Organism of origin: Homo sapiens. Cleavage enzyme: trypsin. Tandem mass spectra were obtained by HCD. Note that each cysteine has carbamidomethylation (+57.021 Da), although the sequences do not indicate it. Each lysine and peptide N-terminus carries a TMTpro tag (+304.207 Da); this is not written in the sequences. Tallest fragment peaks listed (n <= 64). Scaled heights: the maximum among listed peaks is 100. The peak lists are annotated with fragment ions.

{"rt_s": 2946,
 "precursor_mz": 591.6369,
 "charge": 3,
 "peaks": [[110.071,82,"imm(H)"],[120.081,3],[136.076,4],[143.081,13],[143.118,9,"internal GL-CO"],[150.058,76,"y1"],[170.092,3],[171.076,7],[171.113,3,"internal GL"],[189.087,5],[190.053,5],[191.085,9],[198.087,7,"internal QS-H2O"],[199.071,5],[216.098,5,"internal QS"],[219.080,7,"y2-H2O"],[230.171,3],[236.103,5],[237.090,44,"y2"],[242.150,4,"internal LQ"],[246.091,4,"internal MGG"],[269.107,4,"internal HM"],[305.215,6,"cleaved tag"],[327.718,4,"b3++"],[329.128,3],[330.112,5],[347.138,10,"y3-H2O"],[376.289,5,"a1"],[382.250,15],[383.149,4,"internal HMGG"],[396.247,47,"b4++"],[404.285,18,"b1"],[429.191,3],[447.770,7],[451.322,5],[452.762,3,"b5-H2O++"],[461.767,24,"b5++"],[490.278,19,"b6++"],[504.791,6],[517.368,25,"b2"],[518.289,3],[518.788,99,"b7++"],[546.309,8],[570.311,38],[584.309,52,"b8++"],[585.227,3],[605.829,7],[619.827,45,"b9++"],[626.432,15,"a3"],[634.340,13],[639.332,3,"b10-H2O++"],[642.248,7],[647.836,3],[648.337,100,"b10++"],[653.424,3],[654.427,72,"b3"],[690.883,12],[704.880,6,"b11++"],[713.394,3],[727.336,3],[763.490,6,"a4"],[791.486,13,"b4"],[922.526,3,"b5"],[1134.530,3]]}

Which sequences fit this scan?
VLHHMGGMAGLQSM (0.99)

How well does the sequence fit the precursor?
We calculate m/z 591.6358, so the error is +1.8 ppm.

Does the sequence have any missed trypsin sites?
None.